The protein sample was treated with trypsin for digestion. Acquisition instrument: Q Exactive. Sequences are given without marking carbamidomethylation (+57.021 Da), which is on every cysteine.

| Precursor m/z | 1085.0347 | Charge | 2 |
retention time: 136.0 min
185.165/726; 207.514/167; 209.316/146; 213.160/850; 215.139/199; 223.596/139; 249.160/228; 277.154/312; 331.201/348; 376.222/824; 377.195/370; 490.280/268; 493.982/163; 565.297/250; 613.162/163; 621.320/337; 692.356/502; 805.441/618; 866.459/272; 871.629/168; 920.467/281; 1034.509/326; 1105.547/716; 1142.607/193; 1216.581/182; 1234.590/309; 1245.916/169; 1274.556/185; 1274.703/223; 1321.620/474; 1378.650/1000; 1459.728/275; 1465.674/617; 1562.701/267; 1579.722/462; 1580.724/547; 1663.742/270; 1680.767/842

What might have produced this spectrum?
#1 VIYLTNSGSEANDLAMLMAR: very high, 99%

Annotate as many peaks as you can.
185.165 -> a2 | 213.160 -> b2 | 215.139 -> internal-LT | 249.160 -> internal-IY-28 | 277.154 -> internal-IY | 376.222 -> b3 | 377.195 -> y3 | 490.280 -> y4 | 621.320 -> y5 | 692.356 -> y6 | 805.441 -> y7 | 920.467 -> y8 | 1034.509 -> y9 | 1105.547 -> y10 | 1216.581 -> y11-18 | 1234.590 -> y11 | 1321.620 -> y12 | 1378.650 -> y13 | 1465.674 -> y14 | 1562.701 -> y15-17 | 1579.722 -> y15 | 1580.724 -> y15 isotope | 1663.742 -> y16-17 | 1680.767 -> y16

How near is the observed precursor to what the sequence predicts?
The calculated m/z comes out at 1085.0376, for an error of -2.6 ppm.

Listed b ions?
b2 and b3.